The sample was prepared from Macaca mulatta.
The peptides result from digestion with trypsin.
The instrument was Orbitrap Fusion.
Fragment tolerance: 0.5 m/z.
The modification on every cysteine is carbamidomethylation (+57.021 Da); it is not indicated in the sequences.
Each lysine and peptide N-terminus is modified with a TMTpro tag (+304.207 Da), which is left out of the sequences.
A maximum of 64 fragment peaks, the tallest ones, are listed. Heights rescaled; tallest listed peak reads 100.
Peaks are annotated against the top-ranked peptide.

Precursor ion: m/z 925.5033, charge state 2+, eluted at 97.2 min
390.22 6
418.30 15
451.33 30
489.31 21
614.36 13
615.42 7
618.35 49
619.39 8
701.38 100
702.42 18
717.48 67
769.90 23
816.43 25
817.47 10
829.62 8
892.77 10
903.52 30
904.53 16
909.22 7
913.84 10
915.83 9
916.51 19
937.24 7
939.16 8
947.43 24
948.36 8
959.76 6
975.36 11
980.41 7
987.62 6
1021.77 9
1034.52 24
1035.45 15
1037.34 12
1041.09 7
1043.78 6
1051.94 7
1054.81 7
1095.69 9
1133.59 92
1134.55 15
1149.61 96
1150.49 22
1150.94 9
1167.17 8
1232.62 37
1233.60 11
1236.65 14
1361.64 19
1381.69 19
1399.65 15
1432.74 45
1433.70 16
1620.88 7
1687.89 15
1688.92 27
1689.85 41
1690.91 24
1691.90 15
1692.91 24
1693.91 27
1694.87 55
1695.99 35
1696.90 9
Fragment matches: 451.33: y1 +K, 614.36: y2 +Y, 701.38: y3 +S, 816.43: y4 +D, 947.43: y5 +M, 1133.59: y6 +W, 1232.62: y7 +V, 1361.64: y8 +E, 1432.74: y9 +A, 418.30: b1 +L, 489.31: b2 +A, 618.35: b3 +E, 717.48: b4 +V, 903.52: b5 +W, 1034.52: b6 +M, 1149.61: b7 +D, 1236.65: b8 +S, 1399.65: b9 +Y, 1381.69: b9-H2O, 390.22: a1, 916.51: precursor-H2O++, 615.42: y2 M+1, 619.39: b3 M+1, 702.42: y3 M+1, 817.47: y4 M+1, 904.53: b5 M+1, 948.36: y5 M+1, 1035.45: b6 M+1, 1134.55: y6 M+1, 1150.49: b7 M+1, 1233.60: y7 M+1, 1433.70: y9 M+1
Leading candidate: LAEVWMDSYK [very strong]
Modifications: only the fixed ones
Mass error: -1.1 ppm
Share of listed intensity explained: 66%
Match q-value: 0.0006
Precursor neutral mass: 1848.992 Da
Order taken from the database: none